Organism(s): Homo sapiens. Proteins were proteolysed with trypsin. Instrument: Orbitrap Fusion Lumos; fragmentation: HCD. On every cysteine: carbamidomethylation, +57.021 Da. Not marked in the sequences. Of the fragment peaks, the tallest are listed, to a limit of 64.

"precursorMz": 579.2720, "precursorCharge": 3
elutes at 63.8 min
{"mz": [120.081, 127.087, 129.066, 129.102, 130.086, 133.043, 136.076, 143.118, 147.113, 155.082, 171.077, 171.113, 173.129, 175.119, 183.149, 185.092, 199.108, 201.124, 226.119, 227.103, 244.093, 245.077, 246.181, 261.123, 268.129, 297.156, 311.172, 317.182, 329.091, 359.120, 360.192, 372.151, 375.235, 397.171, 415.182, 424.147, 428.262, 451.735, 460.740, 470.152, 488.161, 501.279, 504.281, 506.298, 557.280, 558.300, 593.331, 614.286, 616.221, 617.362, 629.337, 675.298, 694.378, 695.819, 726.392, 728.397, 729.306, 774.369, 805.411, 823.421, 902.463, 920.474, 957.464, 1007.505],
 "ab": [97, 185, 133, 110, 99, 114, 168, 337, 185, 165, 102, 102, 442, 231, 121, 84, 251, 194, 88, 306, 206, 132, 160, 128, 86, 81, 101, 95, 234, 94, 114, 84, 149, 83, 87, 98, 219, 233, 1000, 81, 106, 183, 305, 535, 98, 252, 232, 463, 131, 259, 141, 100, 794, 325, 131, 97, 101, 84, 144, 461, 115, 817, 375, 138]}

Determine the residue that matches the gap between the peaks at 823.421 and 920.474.
A difference of 97.053 is observed; it matches proline (P), residue mass 97.053.

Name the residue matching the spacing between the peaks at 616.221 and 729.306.
It works out to 113.085, which fits leucine or isoleucine (L/I) (residue mass 113.084).

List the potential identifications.
1. GANEDELSPETSPYVK	firm

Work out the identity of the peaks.
129.066 b2+, 129.102 y1-H2O+, 130.086 y1-NH3+, 136.076 imm. Y, 147.113 y1+, 173.129 int LS-CO, 185.092 int SP, 199.108 int PE-CO, 201.124 int LS, 227.103 int PE, 244.093 int NE, 245.077 int ED, 246.181 y2+, 261.123 int PY, 359.120 int NED, 360.192 int PYV, 372.151 b4+, 415.182 int SPET, 451.735 y8-H2O++, 460.740 y8++, 470.152 b5-NH3+, 488.161 int NEDE, 506.298 y4+, 593.331 y5+, 616.221 b6+, 675.298 int PETSPY, 694.378 y6+, 729.306 b7+, 805.411 y7-H2O+, 823.421 y7+, 902.463 y8-H2O+, 920.474 y8+, 1007.505 y9+

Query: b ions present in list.
b2, b4, b6 and b7.

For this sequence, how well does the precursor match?
The m/z calculates to 579.2722, so the error is -0.4 ppm.

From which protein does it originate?
Collagen alpha-2(XI) chain (COL11A2, P13942), residues 1668 to 1683.

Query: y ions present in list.
y1, y2, y4, y5, y6, y7, y8 and y9.